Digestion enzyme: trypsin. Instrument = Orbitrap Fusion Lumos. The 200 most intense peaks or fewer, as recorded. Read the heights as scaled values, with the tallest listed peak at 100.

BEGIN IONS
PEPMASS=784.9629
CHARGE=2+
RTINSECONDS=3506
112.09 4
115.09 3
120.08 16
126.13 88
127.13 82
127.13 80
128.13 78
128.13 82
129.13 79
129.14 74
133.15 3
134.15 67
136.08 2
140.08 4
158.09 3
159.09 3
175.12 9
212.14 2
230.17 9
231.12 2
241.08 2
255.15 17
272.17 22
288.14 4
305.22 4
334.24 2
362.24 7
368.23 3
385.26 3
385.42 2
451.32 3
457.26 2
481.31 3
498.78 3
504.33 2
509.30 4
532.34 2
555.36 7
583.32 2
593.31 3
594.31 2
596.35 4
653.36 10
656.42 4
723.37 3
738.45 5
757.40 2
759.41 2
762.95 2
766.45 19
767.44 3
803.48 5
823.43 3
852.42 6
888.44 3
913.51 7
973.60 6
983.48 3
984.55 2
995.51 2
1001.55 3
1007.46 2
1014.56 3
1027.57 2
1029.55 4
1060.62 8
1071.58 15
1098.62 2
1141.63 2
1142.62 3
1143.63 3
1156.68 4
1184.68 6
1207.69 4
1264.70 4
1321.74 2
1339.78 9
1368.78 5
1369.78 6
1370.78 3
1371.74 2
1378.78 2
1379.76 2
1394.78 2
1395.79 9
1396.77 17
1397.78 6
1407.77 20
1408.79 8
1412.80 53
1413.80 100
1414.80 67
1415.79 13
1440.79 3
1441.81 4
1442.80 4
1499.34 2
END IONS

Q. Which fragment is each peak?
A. 112.09 is imm(R-NH3) | 120.08 is imm(F) | 126.13 is reporter | 127.13 is reporter | 127.13 is reporter | 128.13 is reporter | 128.13 is reporter | 129.13 is reporter | 129.14 is reporter | 133.15 is reporter | 134.15 is reporter | 158.09 is y1-NH3 | 175.12 is y1 | 255.15 is y2-NH3 | 272.17 is y2 | 305.22 is intact tag | 334.24 is a1 | 362.24 is b1 | 368.23 is y3-NH3 | 385.26 is y3 | 481.31 is a2 | 509.30 is b2 | 555.36 is y5 | 596.35 is b3 | 653.36 is b4 | 656.42 is y6 | 738.45 is a5 | 766.45 is b5 | 767.44 is b5 13C | 803.48 is y7 | 913.51 is b6 | 973.60 is y9 | 1014.56 is b7 | 1060.62 is y10 | 1071.58 is b8 | 1156.68 is a9 | 1184.68 is b9 | 1207.69 is y11

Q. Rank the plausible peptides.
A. (tmtpro)-GFSGLFTGLIPR (very high, 99%)

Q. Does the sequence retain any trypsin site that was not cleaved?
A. Missed cleavages: none.

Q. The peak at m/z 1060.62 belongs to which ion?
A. m/z 1060.62 is due to y10, that is, the last 10 residues (SGLFTGLIPR), charge 1+.

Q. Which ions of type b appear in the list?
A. b1, b2, b3, b4, b5, b6, b7, b8 and b9.